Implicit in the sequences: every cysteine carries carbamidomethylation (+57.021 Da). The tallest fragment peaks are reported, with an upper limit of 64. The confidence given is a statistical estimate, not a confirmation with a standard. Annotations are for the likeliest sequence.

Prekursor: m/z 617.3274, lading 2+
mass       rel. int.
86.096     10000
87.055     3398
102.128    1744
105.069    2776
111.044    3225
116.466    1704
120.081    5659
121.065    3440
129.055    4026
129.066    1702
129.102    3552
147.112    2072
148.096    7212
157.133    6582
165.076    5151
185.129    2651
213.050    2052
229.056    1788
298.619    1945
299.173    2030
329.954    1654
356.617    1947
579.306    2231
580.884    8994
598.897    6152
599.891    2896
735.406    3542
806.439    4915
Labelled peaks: 86.096: imm L/I, 87.055: imm N, 120.081: imm F, 129.102: y1-H2O, 147.112: y1, 157.133: a2, 185.129: b2, 299.173: b3, 579.306: y5, 735.406: y7, 806.439: y8
Peptide matches:
1. ALNEAGVGDFIK (confident)
Modifications: none
Calculated mass: 1232.6401 Da
Precursor mass error: +0.1 ppm
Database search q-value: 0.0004
Precursor neutral mass: 1232.640 Da
Order taken from the database: A1-L2, G6-V7, G8-I11

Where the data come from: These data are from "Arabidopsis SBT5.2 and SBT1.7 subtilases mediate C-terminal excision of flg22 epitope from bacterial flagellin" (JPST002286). Recorded for this sample: organism: Arabidopsis thaliana; strain: Columbia; material: native 2D gel piece of submerged culture medium; genotype: wild type; medium: B5 liquid medium with 1% sucrose; extract: in-gel Lys-C/trypsin digest. For digestion, trypsin was used. Note that the data were acquired on Q Exactive with HCD fragmentation.